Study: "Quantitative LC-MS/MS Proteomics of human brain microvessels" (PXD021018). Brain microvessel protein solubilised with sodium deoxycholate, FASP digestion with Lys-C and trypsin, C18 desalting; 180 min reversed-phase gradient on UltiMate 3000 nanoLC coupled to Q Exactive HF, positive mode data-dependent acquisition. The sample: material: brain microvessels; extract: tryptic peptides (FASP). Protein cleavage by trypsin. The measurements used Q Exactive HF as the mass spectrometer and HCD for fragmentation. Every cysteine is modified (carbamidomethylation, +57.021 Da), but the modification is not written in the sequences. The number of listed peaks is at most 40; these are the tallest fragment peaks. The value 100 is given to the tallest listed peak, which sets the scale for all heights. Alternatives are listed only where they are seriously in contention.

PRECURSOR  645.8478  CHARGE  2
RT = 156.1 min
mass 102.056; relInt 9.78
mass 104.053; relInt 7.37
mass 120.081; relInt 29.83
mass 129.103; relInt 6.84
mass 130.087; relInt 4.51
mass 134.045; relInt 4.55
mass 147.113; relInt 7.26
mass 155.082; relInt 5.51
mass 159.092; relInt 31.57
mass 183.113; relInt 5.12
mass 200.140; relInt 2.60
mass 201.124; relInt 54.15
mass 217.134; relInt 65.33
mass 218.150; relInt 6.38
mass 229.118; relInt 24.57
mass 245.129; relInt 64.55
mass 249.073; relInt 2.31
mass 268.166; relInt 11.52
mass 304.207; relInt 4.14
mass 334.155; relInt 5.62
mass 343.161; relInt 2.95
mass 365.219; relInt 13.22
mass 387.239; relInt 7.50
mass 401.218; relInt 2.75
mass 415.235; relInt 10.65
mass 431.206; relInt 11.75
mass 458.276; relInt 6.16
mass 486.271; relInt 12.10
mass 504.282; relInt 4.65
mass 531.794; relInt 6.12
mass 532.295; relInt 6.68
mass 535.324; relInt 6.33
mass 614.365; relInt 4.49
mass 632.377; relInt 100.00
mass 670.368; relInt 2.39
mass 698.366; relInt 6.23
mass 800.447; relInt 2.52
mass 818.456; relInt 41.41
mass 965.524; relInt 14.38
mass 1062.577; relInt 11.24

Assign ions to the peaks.
102.056 [imm. E], 120.081 [imm. F], 129.103 [y(1)-H2O], 130.087 [y(1)-NH3], 147.113 [y(1)], 155.082 [internal PG], 159.092 [imm. W], 200.140 [y(2)-H2O], 201.124 [a(2)], 217.134 [internal PF-CO], 218.150 [y(2)], 229.118 [b(2)], 245.129 [internal PF], 268.166 [y(5) 2+], 334.155 [internal FW], 365.219 [y(3)], 401.218 [y(7)-NH3 2+], 415.235 [internal PGLF], 431.206 [internal PFW], 486.271 [internal PGLFA], 531.794 [y(9) 2+], 532.295 [y(9) 2+ 13C], 535.324 [y(5)], 632.377 [y(6)], 698.366 [internal PFWPGL], 818.456 [y(7)], 965.524 [y(8)], 1062.577 [y(9)]

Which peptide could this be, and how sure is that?
VEPFWPGLFAK
Chance of being right: 0.99

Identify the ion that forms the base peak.
Ion y(6) is the peak at m/z 632.377: the last 6 residues (PGLFAK), charge 1+.

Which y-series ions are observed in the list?
y1, y2, y3, y5, y6, y7, y8 and y9.

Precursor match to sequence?
Theory gives m/z 645.8477; the error is then +0.2 ppm.

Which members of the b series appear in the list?
b2.